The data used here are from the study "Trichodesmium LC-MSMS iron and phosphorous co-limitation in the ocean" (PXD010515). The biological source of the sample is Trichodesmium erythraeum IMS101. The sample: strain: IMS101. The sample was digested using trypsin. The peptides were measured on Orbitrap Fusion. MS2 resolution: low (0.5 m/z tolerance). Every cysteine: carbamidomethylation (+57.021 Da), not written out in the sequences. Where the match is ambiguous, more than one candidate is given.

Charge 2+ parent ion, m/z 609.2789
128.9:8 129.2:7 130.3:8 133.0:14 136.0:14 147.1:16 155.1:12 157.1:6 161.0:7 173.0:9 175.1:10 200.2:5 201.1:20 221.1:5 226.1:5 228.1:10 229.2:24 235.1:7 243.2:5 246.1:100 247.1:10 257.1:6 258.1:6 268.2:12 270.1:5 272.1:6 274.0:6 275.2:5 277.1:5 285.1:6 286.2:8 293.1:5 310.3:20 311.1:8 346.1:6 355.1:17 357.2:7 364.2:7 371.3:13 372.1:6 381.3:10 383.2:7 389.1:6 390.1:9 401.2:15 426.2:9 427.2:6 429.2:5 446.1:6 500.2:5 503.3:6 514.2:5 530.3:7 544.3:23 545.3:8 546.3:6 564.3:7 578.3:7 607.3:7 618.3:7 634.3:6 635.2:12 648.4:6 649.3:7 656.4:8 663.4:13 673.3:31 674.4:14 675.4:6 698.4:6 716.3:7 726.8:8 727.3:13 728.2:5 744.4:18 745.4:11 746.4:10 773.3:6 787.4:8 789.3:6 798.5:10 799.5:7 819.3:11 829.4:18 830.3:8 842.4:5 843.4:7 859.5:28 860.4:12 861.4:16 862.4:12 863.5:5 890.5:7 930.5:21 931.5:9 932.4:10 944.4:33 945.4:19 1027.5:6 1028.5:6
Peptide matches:
1) CIDGVEYAYK 0.99
Elemental formula: C54H80N12O18S
Precursor mass error: -0.1 ppm
Explained intensity: 33%
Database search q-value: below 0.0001
Source protein: Uncharacterized protein (Tery_3104, Q10ZT7)
Position in protein: 269-278
Species: Trichodesmium erythraeum
Observed mass: 1216.543 Da
Order not fixed by the main ion series: C1-I2
Peaks accounted for:
mz,ion
129.2,y(1)-18
133.0,a(1)
136.0,imm Y
147.1,y(1)
246.1,a(2)
310.3,y(2)
364.2,y(3)-17
381.3,y(3)
389.1,b(3)
446.1,b(4)
544.3,y(4)
545.3,b(5)
673.3,y(5)
819.3,b(7)-18
829.4,y(7)
830.3,y(7) isotope
944.4,y(8)
945.4,y(8) isotope